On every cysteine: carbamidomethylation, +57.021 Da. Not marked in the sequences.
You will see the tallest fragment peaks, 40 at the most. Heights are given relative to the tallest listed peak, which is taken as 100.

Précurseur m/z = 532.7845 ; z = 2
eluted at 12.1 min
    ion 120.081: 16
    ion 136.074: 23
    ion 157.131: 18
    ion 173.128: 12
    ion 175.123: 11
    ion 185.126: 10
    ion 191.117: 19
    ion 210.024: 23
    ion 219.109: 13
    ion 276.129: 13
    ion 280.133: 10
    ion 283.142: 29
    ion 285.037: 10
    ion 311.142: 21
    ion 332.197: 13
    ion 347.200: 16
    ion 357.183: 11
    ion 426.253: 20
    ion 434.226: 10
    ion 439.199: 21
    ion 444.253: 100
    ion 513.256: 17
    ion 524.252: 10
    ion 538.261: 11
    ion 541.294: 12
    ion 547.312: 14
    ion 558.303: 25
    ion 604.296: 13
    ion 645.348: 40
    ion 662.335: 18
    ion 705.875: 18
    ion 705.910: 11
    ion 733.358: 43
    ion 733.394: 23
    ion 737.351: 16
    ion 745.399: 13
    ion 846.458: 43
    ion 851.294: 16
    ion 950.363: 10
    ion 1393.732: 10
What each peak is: 434.23 is y4, 547.31 is y5, 662.34 is y6, 733.36 is y7, 846.46 is y8, 219.11 is b2, 332.20 is b3, 191.12 is a2, 120.08 is F immonium
Sequence: AFIADIETGK 50%; or AFIADLETGK 50%
Mass alone cannot separate the I and L versions.
Neutral mass: 1063.554 Da

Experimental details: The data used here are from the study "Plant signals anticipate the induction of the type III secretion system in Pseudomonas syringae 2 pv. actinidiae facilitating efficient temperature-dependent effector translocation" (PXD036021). This sample is of Pseudomonas syringae origin. Secretome of Pseudomonas syringae pv. actinidiae biovar 3 was compared after 24 h in hrp-inducing minimal medium with or without kiwifruit or tomato leaf extract. The study asks how plant signals and temperature affect type III secretion and protein secretion. Experimental condition: material: culture supernatant (secretome); medium: hrp-inducing minimal medium (HIM). Enzyme: trypsin. Mass spectrometer: TripleTOF 5600.